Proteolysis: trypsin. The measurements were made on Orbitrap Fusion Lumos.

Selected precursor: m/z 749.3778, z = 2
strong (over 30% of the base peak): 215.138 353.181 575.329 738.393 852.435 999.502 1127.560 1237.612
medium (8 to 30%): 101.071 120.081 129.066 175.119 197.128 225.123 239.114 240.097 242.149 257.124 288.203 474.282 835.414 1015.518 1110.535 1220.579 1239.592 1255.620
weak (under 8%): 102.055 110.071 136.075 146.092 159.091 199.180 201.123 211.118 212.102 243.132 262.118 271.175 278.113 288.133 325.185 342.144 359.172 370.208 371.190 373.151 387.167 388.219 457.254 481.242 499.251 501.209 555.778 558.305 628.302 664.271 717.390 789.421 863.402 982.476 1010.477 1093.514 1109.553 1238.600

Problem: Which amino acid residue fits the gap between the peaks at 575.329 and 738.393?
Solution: The two peaks differ by 163.064; this matches tyrosine (Y), residue mass 163.063.

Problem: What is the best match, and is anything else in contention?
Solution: ELQQFNYTWLR
Estimated probability: 99%
Competing matches: none

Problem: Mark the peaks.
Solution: 175.119 y1, 288.203 y2, 474.282 y3, 575.329 y4, 738.393 y5, 852.435 y6, 999.502 y7, 1127.560 y8, 1255.620 y9, 243.132 b2, 371.190 b3, 499.251 b4, 271.175 y2-NH3, 457.254 y3-NH3, 558.305 y4-NH3, 835.414 y6-NH3, 982.476 y7-NH3, 1109.553 y8-H2O, 1110.535 y8-NH3, 1237.612 y9-H2O, 1238.600 y9-NH3, 225.123 b2-H2O, 353.181 b3-H2O, 481.242 b4-H2O, 102.055 a1, 215.138 a2, 242.149 internal LQ, 257.124 internal QQ, 262.118 internal FN, 278.113 internal NY, 288.133 internal TW, 370.208 internal LQQ, 101.071 imm. Q, 120.081 imm. F, 136.075 imm. Y, 159.091 imm. W

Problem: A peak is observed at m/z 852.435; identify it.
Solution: Peak m/z 852.435 -> y6: the last 6 residues (NYTWLR), charge 1+.

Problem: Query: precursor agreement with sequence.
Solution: The theoretical m/z is 749.3779, which gives an error of -0.1 ppm.

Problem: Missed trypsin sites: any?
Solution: Missed sites: 0.